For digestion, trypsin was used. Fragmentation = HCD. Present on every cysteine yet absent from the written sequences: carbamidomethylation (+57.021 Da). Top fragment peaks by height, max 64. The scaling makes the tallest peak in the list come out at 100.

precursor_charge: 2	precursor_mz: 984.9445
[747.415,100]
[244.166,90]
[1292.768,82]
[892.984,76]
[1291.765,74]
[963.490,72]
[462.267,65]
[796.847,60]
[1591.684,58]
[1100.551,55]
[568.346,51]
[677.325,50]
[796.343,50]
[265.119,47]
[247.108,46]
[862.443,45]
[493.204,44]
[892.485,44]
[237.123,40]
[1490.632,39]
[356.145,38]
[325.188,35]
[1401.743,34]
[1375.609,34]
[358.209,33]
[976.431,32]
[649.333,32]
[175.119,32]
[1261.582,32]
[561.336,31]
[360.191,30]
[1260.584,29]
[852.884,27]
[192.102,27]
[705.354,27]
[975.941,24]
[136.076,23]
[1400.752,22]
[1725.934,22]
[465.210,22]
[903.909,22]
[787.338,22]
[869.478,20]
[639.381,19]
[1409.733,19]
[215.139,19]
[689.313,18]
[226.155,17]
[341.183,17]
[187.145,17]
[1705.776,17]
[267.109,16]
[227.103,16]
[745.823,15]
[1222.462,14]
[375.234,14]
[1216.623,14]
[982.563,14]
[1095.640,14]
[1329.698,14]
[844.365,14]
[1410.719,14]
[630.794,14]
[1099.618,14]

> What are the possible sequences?
YTITDDCHTDWVSTVR (prob. 0.99)

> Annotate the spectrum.
ion	m/z
y1	175.119
y3	375.234
y4	462.267
y5	561.336
y6	747.415
y7	862.443
y8	963.490
y9	1100.551
y10	1260.584
y10^2	630.794
y11	1375.609
y12	1490.632
y12^2	745.823
y13	1591.684
y13^2	796.343
y14^2	852.884
b2	265.119
b10	1222.462
y3-NH3	358.209
y13-H2O^2	787.338
b2-H2O	247.108
b3-H2O	360.191
a2	237.123
precursor-H2O^2	975.941
precursor-NH3^2	976.431
internal-TI-CO	187.145
internal-TI	215.139
immonium Y	136.076
y13^2 M+1	796.847
y10 M+1	1261.582
Likely interfering peptide: IAPEEHPVLLTEAPLNPK, 2+, precursor 984.55. Ions: y2 244.166, y5 568.346, y6 639.381, b6 677.325, y8 869.478, y9 982.563, y10 1095.640, b10 1099.618, y12 1291.765, b12 1329.698, b13 1400.752